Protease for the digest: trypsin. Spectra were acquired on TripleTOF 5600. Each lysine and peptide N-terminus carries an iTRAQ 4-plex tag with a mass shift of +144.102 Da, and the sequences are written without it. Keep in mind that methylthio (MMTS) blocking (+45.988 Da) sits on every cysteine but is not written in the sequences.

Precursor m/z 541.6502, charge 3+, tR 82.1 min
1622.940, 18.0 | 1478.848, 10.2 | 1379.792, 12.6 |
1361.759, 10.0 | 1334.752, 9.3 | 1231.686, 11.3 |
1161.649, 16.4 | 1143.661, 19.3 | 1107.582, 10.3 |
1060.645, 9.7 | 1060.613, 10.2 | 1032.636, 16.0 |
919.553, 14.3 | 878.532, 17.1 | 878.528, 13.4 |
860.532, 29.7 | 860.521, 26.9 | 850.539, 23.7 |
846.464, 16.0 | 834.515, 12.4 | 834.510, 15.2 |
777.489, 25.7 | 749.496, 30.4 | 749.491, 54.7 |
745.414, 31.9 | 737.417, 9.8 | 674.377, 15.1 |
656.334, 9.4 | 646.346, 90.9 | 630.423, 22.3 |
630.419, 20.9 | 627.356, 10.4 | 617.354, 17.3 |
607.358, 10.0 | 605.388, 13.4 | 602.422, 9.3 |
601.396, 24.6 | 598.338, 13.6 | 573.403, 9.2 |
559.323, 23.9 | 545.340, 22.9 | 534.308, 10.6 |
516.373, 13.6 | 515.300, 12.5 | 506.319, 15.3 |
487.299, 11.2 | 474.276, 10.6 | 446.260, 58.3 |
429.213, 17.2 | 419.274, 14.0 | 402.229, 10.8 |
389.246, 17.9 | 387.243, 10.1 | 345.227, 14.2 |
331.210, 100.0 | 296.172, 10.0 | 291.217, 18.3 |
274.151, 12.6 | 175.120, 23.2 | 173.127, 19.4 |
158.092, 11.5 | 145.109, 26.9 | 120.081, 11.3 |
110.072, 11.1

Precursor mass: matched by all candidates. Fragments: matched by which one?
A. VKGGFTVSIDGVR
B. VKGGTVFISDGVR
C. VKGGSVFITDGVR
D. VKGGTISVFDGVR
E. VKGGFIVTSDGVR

Option A.

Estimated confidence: 0.99
Annotation: 331.21 [y(3)], 646.35 [y(6)], 749.49 [a(5)], 745.41 [y(7)], 145.11 [cleaved tag], 860.52 [b(6)-H2O], 777.49 [b(5)], 559.32 [y(5)], 850.54 [a(6)], 175.12 [y(1)], 630.42 [b(4)], 1622.94 [p], 389.25 [b(5)^2], 429.21 [y(4)-NH3], 878.53 [b(6)], 846.46 [y(8)], 516.37 [b(2)], 1379.79 [y(12)], 158.09 [y(1)-NH3], 120.08 [immonium F], 1107.58 [y(11)], 1361.76 [y(12)-H2O], 602.42 [a(4)], 573.40 [b(3)]